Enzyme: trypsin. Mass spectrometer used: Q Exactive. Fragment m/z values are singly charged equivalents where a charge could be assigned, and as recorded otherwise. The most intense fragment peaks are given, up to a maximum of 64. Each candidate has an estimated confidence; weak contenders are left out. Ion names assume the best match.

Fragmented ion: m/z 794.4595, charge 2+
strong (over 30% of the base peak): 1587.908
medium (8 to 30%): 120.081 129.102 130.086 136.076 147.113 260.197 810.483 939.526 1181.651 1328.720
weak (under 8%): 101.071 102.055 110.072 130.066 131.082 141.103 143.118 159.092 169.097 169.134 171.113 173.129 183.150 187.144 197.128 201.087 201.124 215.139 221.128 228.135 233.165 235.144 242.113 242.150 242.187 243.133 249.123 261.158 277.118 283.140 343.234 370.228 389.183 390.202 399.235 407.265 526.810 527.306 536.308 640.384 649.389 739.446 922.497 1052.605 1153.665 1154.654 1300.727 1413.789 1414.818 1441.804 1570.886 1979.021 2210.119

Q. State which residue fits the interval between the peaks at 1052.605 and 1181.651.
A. gap=129.046; residue=glutamate (E); residue mass=129.043

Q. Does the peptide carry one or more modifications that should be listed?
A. Negative.

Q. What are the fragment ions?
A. 147.113: y1 +K; 260.197: y2 +L; 407.265: y3 +F; 536.308: y4 +E; 649.389: y5 +I; 399.235: b3 +RIE; 739.446: b6 +QLV; 370.228: b6(2+); 810.483: b7 +A; 939.526: b8 +E; 1052.605: b9 +I; 526.810: b9(2+); 1181.651: b10 +E; 1328.720: b11 +F; 1441.804: b12 +L; 129.102: y1-18; 130.086: y1-17; 242.187: y2-18; 1413.789: y12-18; 922.497: b8-17; 1153.665: a10; 1300.727: a11; 1587.908: precursor; 143.118: internal VA-28; 171.113: internal VA; 201.087: internal AE; 215.139: internal IE-28; 233.165: internal FL-28; 242.150: internal QL; 243.133: internal IE; 249.123: internal EF-28; 261.158: internal FL; 277.118: internal EF; 390.202: internal IEF; 101.071: Imm-Q; 102.055: Imm-E; 120.081: Imm-F

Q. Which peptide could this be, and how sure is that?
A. RIEQLVAEIEFLK (prob. 0.99)

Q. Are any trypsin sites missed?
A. It contains 1, located after R1.

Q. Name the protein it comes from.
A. Vimentin isoform X1 (LOC572200, A0AC58I9Y7), residues 182 to 194; it is shared, with other genes numbering 1.